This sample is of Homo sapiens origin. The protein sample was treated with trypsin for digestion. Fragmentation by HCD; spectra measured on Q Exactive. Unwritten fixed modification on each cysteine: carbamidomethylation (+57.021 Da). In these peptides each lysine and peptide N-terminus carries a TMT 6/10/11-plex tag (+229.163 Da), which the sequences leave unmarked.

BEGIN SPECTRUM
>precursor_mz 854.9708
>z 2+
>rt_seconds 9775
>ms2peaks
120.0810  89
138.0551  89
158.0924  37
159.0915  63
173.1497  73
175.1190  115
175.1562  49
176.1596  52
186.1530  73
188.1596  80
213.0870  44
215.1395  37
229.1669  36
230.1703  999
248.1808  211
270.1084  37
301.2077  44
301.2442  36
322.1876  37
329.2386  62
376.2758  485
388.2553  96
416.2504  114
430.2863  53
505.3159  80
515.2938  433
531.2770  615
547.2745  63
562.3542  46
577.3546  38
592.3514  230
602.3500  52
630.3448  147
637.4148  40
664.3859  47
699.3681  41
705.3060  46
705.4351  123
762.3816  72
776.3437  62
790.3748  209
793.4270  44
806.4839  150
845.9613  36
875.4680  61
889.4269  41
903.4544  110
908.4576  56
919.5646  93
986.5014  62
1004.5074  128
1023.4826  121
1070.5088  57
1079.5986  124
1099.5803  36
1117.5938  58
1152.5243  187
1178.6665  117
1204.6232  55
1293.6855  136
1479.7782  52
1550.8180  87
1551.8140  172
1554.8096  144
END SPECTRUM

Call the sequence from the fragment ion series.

Neutral mass 1707.927 Da (precursor m/z 854.9708, 2+).

y-ion series, C-terminus onward, starting at 19.018 (water plus a proton):
y1 376.2758: +357.2580 = K(+229.16)
y2 505.3159: +129.0401 = E
y3 592.3514: +87.0355 = S
y4 705.4351: +113.0837 = L/I
y5 806.4839: +101.0488 = T
y6 919.5646: +113.0807 = L/I
y7 1079.5986: +160.0340 = C(+57.02)
y8 1178.6665: +99.0679 = V
y9 1293.6855: +115.0190 = D
The whole peptide (MH+) lies 415.25 above the last y ion, matching W with the terminal +229.16

b ladder (N-terminus first), start = proton (1.007):
b1 416.2504: +415.2431 = W with the terminal +229.16
b2 531.2770: +115.0266 = D
b3 630.3448: +99.0678 = V
b4 790.3748: +160.0300 = C(+57.02)
b5 903.4544: +113.0796 = L/I
b6 1004.5074: +101.0530 = T
b7 1117.5938: +113.0864 = L/I
b8 1204.6232: +87.0294 = S
Step from the last b ion to MH+ less water: 486.30 = a mass that would fit E + K(+229.16)

We match the spectrum to WDVCLTLSEK, calculated mass 1707.927 Da. These steps cannot tell L from I.

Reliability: 0.99
Peak identities: 159.0915 immonium W, 215.1395 int. LT, 230.1703 intact tag, 376.2758 y1, 388.2553 a1, 416.2504 b1, 505.3159 y2, 531.2770 b2, 592.3514 y3, 602.3500 a3, 630.3448 b3, 705.4351 y4, 762.3816 a4, 790.3748 b4, 806.4839 y5, 845.9613 prec-H2O²⁺, 875.4680 a5, 903.4544 b5, 919.5646 y6, 986.5014 b6-H2O, 1004.5074 b6, 1079.5986 y7, 1099.5803 b7-H2O, 1117.5938 b7, 1178.6665 y8, 1204.6232 b8, 1293.6855 y9